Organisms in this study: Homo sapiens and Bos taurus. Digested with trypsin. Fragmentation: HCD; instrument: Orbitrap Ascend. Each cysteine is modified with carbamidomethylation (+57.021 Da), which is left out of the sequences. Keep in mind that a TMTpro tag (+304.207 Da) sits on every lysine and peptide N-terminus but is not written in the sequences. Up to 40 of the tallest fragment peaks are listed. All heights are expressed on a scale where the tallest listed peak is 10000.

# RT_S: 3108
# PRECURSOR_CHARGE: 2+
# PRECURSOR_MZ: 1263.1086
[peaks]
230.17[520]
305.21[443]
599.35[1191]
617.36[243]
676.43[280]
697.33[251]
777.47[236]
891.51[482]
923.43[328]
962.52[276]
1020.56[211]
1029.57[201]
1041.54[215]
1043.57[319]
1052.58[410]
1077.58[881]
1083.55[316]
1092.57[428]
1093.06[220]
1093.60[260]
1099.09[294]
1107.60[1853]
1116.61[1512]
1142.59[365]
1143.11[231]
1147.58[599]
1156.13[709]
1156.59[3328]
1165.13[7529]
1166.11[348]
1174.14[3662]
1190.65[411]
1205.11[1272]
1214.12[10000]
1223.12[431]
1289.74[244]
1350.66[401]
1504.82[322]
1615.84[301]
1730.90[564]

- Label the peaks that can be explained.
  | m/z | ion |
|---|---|
| 305.21 | intact tag |
| 676.43 | y3 |
| 697.33 | b3-H3PO4 |
| 777.47 | y4 |
| 891.51 | y5 |
| 923.43 | b5-H3PO4 |
| 1020.56 | y6 |
| 1077.58 | y7 |
| 1092.57 | b14-H3PO4(2+) |
| 1156.59 | b15-H3PO4(2+) |
| 1190.65 | y8 |
| 1214.12 | precursor-H3PO4(2+) |
| 1289.74 | y9 |
| 1350.66 | b9-H3PO4 |
| 1504.82 | y11 |
| 1615.84 | y12-H2O |
| 1730.90 | y13 |

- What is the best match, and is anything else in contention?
  #1 S[+79.9663]RS[+79.9663]PESQVIGENTKQP (high, 98%)

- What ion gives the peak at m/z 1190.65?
  m/z: 1190.65 | Ion: y8 | Description: the last 8 residues (IGENTKQP), charge 1+

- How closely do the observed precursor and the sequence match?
  The calculated value is m/z 1263.1183, and the resulting error is -7.7 ppm.

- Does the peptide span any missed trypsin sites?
  It contains 2, located after R2 and K14.

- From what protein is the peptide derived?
  Isoform 2 of Zinc finger Ran-binding domain-containing protein 2 (ZRANB2, O95218-2, Homo sapiens), residues 305 to 320; the same sequence is also encoded elsewhere (other genes: 1).